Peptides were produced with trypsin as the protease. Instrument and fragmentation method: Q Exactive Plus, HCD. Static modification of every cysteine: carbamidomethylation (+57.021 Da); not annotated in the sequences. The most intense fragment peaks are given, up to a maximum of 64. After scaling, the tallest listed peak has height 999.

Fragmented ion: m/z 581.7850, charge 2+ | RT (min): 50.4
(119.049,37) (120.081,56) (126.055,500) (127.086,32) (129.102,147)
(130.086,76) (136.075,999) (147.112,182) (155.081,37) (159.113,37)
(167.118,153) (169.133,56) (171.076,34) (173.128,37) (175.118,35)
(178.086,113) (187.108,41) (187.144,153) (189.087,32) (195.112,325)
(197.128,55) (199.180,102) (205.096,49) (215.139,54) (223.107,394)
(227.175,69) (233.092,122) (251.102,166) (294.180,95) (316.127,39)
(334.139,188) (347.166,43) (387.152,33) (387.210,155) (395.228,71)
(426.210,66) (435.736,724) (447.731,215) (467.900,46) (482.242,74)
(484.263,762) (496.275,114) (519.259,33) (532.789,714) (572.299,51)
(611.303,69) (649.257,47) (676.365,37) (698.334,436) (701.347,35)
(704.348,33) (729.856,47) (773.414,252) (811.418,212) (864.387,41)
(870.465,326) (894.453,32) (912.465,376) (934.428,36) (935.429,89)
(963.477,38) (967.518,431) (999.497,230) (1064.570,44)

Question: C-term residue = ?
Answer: Lysine (K)

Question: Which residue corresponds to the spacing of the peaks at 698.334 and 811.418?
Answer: Spacing 113.084 -> leucine or isoleucine (L/I), residue mass 113.084.

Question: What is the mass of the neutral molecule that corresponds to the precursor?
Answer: The m/z less the proton mass (1.00728), all multiplied by 2, is 1161.555 Da.

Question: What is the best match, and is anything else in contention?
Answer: {"YSTLSDTTFK": "99%"}

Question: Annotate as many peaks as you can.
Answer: [(120.08, "F immonium"), (129.10, "y1-18"), (130.09, "y1-17"), (136.08, "Y immonium"), (147.11, "y1"), (223.11, "a2"), (233.09, "b2-18"), (251.10, "b2"), (294.18, "y2"), (334.14, "b3-18"), (395.23, "y3"), (447.73, "y8-18^2"), (496.28, "y4"), (611.30, "y5"), (698.33, "y6"), (811.42, "y7"), (894.45, "y8-18"), (912.47, "y8"), (999.50, "y9")]

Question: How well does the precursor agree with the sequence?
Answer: The m/z calculates to 581.7850, so the error is +0.1 ppm.